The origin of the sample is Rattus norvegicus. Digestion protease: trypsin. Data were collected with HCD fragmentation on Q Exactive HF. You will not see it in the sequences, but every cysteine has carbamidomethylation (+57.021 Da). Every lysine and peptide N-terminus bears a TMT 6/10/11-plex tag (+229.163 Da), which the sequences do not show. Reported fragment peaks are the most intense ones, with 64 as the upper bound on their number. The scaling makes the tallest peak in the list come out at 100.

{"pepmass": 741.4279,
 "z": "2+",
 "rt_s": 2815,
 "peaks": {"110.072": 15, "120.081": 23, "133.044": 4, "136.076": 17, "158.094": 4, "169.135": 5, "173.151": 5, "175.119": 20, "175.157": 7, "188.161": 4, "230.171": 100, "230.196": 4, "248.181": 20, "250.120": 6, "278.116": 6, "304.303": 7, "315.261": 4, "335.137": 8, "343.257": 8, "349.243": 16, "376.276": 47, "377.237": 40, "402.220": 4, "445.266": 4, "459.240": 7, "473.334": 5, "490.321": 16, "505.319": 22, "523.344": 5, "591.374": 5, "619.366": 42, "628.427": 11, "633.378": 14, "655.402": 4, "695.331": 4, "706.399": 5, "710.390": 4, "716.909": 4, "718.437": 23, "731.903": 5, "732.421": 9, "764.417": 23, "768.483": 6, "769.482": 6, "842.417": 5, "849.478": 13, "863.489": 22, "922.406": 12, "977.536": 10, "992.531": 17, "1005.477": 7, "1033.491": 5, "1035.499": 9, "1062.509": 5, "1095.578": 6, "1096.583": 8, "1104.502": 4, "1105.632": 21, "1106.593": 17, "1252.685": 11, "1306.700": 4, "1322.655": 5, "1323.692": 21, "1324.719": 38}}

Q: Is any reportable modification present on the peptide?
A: Negative.

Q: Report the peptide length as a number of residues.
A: Peptide length = 8 residues.

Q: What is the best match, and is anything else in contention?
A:
1. FLEVMQEK (99%)

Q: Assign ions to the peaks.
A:
120.08,imm F
230.17,intact tag
349.24,a1
376.28,y1
377.24,b1
490.32,b2
505.32,y2
591.37,a3
619.37,b3
633.38,y3
718.44,b4
732.42,p-18(2+)
764.42,y4
849.48,b5
863.49,y5
977.54,b6
992.53,y6

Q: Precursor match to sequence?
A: The theoretical m/z is 741.4255, which gives an error of +3.2 ppm.

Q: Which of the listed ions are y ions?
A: y1, y2, y3, y4, y5 and y6.

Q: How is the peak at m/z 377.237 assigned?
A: The peak at m/z 377.237 comes from b1, that is, the first residue (F), charge 1+.